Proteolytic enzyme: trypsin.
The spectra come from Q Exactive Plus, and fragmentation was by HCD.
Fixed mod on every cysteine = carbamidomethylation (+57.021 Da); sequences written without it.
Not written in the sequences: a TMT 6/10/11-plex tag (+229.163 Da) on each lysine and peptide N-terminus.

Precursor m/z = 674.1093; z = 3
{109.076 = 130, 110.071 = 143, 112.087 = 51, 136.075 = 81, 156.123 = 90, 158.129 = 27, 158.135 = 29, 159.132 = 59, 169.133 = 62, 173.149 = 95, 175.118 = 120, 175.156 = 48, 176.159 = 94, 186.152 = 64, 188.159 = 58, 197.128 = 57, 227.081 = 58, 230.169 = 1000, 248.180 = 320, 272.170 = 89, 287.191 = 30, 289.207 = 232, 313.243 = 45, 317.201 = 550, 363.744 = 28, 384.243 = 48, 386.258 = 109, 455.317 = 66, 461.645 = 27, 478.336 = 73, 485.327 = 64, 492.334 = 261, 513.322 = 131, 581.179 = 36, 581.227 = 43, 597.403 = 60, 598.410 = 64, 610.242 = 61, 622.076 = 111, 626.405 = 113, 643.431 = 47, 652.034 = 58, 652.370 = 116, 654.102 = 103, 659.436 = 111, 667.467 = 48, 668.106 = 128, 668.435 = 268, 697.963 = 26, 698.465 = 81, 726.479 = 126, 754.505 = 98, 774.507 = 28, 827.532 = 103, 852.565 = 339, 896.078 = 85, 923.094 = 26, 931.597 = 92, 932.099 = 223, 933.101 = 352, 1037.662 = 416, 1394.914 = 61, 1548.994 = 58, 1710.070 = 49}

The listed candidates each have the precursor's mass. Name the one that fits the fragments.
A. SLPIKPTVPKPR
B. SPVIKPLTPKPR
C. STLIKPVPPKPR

SPVIKPLTPKPR, listed as B. Ion types: b and y; matched: 6 for A, 15 for B and 6 for C.

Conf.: 0.99
What each peak is: y1 (175.118); y2 (272.170); y4 (726.479); y4++ (363.744); y5 (827.532); y7 (1037.662); y8 (1394.914); y8++ (697.963); y9++ (754.505); y11++ (852.565); b1 (317.201); b3 (513.322); b4 (626.405); b5++ (492.334); b7++ (597.403); a1 (289.207); a2 (386.258); a3 (485.327); a4 (598.410); p-H2O+++ (668.106); p-NH3+++ (668.435); internal PV-CO (169.133); internal PV (197.128); internal KP (455.317); internal PVIK (667.467); imm(R-NH3) (112.087); cleaved tag (230.169)